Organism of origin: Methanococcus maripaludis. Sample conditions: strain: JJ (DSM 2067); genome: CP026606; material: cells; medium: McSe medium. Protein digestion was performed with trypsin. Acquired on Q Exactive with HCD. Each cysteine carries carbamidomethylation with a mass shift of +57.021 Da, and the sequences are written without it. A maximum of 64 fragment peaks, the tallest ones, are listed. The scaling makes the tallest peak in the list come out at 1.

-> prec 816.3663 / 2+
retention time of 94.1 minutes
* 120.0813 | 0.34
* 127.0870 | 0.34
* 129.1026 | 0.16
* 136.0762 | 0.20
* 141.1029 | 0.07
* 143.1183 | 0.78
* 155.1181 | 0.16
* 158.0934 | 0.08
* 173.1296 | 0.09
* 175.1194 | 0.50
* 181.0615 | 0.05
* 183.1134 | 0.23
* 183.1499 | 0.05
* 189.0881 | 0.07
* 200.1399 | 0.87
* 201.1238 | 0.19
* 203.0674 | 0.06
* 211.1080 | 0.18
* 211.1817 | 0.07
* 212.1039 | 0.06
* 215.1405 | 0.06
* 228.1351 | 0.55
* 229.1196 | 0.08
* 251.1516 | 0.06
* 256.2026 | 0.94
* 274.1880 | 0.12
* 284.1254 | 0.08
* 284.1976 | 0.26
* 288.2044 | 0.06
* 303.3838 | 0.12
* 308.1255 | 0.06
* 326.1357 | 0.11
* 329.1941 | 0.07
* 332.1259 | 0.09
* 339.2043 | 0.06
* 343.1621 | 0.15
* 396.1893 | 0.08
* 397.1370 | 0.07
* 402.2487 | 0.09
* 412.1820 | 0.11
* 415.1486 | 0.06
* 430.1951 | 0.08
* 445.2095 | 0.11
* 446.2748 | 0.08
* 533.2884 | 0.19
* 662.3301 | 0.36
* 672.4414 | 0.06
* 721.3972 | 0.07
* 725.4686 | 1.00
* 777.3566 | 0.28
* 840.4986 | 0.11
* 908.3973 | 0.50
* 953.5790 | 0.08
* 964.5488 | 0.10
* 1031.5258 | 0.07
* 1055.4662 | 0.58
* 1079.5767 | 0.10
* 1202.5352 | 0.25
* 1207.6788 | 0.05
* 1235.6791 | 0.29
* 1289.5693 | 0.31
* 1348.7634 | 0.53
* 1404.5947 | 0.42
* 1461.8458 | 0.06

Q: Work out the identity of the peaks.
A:
m/z 175.1194: y1 +R
m/z 274.1880: y2 +V
m/z 402.2487: y3 +Q
m/z 533.2884: y4 +M
m/z 662.3301: y5 +E
m/z 777.3566: y6 +D
m/z 908.3973: y7 +M
m/z 1055.4662: y8 +F
m/z 1202.5352: y9 +F
m/z 1289.5693: y10 +S
m/z 1404.5947: y11 +D
m/z 228.1351: b2 +NL
m/z 343.1621: b3 +D
m/z 430.1951: b4 +S
m/z 158.0934: y1-17
m/z 211.1080: b2-17
m/z 326.1357: b3-17
m/z 412.1820: b4-18
m/z 200.1399: a2
m/z 201.1238: internal-LD-28
m/z 203.0674: internal-DS
m/z 229.1196: internal-LD
m/z 120.0813: immonium F

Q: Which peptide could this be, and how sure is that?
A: NLDSFFMDEMQVR
Estimated confidence: confident, 99%

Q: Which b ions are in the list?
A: b2, b3 and b4.

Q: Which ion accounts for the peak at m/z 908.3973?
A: The ion y7 accounts for m/z 908.3973: the last 7 residues (MDEMQVR), charge 1+.